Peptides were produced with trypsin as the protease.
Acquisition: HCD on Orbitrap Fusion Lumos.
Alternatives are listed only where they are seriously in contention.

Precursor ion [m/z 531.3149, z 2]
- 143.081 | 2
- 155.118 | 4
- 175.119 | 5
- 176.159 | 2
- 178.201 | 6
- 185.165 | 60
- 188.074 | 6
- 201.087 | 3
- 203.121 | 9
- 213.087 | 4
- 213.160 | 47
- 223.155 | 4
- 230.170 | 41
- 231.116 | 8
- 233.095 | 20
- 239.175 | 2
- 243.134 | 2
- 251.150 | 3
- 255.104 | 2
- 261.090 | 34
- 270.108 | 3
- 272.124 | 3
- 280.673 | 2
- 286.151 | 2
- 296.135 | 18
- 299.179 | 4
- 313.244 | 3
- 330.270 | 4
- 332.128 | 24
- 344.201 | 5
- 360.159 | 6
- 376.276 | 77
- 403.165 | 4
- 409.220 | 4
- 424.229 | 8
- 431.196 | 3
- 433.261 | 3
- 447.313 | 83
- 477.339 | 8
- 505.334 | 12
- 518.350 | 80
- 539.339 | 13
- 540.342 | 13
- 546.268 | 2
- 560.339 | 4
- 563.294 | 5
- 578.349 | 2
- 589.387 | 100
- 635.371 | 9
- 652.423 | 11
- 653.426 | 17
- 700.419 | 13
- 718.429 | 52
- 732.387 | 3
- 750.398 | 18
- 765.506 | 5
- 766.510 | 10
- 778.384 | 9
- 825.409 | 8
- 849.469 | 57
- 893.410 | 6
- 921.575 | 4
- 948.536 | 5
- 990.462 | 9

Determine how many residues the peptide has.
It has 8 residues.

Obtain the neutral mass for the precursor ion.
1060.615 Da, from (m/z − 1.00728) × 2.

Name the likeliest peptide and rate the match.
IVMEAAAK[TMT6plex], 0.99

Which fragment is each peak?
376.276 [y1], 447.313 [y2], 518.350 [y3], 589.387 [y4], 718.429 [y5], 849.469 [y6], 948.536 [y7], 213.160 [b2], 344.201 [b3], 700.419 [y5-18], 185.165 [a2], 143.081 [int AA], 201.087 [int EA], 203.121 [int VM-28], 231.116 [int VM], 233.095 [int ME-28], 261.090 [int ME], 272.124 [int EAA], 332.128 [int MEA], 360.159 [int VME], 403.165 [int MEAA], 431.196 [int VMEA], 230.170 [cleaved tag]

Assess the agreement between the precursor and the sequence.
From the calculated m/z, 531.3150, an error of -0.1 ppm follows.